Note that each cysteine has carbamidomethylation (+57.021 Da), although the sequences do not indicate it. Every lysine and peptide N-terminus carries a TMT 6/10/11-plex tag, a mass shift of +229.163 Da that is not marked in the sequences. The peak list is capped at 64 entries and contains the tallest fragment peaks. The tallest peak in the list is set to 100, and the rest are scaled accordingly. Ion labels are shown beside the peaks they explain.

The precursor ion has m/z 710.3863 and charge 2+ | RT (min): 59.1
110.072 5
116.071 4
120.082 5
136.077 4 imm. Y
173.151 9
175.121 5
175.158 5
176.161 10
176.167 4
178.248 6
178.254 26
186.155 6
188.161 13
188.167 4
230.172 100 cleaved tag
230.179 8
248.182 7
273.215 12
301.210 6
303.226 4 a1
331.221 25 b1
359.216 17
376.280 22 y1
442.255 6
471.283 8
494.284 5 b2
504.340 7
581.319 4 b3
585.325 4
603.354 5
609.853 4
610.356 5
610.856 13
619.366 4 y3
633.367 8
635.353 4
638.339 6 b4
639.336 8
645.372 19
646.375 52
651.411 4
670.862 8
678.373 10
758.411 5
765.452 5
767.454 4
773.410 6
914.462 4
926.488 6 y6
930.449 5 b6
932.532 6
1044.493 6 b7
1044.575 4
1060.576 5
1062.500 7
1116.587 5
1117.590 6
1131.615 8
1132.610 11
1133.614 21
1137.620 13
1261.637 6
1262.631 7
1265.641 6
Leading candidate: TYSGYENK
Reliability: 0.80
Measured neutral mass: 1418.758 Da

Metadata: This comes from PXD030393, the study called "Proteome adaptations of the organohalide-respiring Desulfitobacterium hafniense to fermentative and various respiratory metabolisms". The sample originates from Desulfitobacterium hafniense DCB-2. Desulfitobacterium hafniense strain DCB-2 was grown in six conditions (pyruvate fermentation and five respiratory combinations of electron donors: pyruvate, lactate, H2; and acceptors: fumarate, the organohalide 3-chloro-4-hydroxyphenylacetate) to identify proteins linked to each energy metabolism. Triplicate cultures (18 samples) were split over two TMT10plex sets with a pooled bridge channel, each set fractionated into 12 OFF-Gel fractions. Recorded for this sample: strain: DCB-2; material: cells; extract: OFF-Gel peptide fraction; fraction: 07. Proteins were cut into peptides with trypsin. Instrument: Orbitrap Fusion Lumos (fragmentation by HCD).